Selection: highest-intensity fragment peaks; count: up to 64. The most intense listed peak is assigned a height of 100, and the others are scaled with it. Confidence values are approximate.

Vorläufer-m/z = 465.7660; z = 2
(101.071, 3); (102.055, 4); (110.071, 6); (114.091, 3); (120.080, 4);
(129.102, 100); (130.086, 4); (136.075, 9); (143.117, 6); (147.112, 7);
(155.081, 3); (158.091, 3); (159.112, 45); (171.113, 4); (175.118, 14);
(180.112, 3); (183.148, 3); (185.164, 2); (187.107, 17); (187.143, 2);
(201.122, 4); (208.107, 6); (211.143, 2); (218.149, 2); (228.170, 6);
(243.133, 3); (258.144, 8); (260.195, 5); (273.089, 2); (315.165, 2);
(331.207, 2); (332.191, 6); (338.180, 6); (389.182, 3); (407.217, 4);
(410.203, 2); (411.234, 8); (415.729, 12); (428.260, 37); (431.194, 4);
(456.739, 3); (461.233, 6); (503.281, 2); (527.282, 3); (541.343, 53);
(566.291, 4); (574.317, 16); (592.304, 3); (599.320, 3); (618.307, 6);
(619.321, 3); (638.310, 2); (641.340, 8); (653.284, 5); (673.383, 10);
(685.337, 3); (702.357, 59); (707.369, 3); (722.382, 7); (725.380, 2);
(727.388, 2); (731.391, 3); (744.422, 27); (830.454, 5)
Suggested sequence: SVAVIENAK (very strong, 99%)
Modified residues: none
Formula: C40H71N11O14
Calculated monoisotopic mass: 929.5182 Da
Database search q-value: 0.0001
Taxon: Vibrio cholerae
Observed mass: 929.517 Da
Stretches of unproven order: S1-V2
Identified fragments: 102.055 is imm. E; 129.102 is y1-18; 130.086 is y1-17; 147.112 is y1; 159.112 is a2; 187.107 is b2; 201.122 is y2-17; 218.149 is y2; 258.144 is b3; 315.165 is y3-17; 332.191 is y3; 461.233 is y4; 574.317 is y5; 673.383 is y6; 727.388 is y7-17; 744.422 is y7

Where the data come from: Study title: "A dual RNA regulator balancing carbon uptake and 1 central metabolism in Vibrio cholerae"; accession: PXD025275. Species: Vibrio cholerae O1 biovar El Tor str. N16961. Co-immunoprecipitation proteomics to identify proteins binding the small protein VcdP in Vibrio cholerae. Wild-type cells carrying an empty vector control or a SPA-tagged VcdP over-expression plasmid were pulled down with anti-FLAG antibody, in three replicates each. Sample details: material: cell lysate immunoprecipitate; genotype: wild type with SPA-tagged vcdP over-expression plasmid; treatment: anti-FLAG pull-down; medium: LB; time: mid-log phase. The proteins were cleaved with trypsin. Instrument = Q Exactive Plus; fragmentation = HCD.